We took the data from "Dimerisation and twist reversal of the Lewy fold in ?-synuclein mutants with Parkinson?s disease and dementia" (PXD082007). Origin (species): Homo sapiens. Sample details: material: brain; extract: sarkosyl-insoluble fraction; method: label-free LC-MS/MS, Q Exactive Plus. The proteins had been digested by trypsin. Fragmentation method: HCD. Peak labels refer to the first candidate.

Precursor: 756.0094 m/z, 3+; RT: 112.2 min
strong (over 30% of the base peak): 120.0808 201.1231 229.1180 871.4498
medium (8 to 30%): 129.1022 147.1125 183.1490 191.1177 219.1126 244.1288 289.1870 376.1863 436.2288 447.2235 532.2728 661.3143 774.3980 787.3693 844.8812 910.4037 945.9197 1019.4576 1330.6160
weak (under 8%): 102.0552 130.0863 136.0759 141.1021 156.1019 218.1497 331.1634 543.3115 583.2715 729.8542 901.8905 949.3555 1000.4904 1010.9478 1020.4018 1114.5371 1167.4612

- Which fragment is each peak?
  y1 (147.1125), y2 (218.1497), y3 (289.1870), y5 (532.2728), y6 (661.3143), y6^2 (331.1634), y7 (774.3980), y8 (871.4498), y8^2 (436.2288), y9 (1000.4904), y10 (1114.5371), y12 (1330.6160), y13^2 (729.8542), y14^2 (787.3693), y15^2 (844.8812), y16^2 (910.4037), y17^2 (945.9197), y18^2 (1019.4576), b2 (229.1180), b3 (376.1863), b4 (447.2235), y1-H2O (129.1022), y1-NH3 (130.0863), y16-NH3^2 (901.8905), y18-NH3^2 (1010.9478), a2 (201.1231), internal FA-CO (191.1177), internal FA (219.1126), internal DK (244.1288), internal PIENE (583.2715), imm(E) (102.0552), imm(F) (120.0808)

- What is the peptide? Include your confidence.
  {"DIFAMDDKSENEPIENEAAK": "99%"}